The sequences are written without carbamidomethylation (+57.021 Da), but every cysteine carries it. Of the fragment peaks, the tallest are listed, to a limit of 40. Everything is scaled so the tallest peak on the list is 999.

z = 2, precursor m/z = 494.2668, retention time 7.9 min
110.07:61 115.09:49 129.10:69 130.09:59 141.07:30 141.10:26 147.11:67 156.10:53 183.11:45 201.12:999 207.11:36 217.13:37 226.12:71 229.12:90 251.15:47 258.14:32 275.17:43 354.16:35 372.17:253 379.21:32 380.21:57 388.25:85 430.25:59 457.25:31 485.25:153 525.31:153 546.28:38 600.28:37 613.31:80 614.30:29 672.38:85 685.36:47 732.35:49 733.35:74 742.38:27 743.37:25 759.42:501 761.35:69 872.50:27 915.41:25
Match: DISFHLQK [0.99]
Modified residues: none | Formula: C45H70N12O13 | Theoretical neutral mass: 986.5185 Da | Error: +0.5 ppm | Share of listed intensity explained: 77% | Backbone bonds with an ion: 7 of 7 | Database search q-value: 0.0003 | Measured neutral mass: 986.519 Da
Annotation: 110.07 is imm H | 129.10 is y1-H2O | 130.09 is y1-NH3 | 147.11 is y1 | 201.12 is a2 | 229.12 is b2 | 251.15 is internal-HL | 258.14 is y2-NH3 | 275.17 is y2 | 354.16 is internal-SFH-H2O | 372.17 is internal-SFH | 379.21 is internal-HLQ | 380.21 is y6^2 | 388.25 is y3 | 485.25 is internal-ISFH | 525.31 is y4 | 600.28 is b5 | 672.38 is y5 | 742.38 is y6-NH3 | 759.42 is y6 | 872.50 is y7

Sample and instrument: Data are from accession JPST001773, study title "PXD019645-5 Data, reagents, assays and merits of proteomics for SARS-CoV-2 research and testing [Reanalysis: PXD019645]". Digestion protease: trypsin. The data come from Orbitrap Fusion Lumos.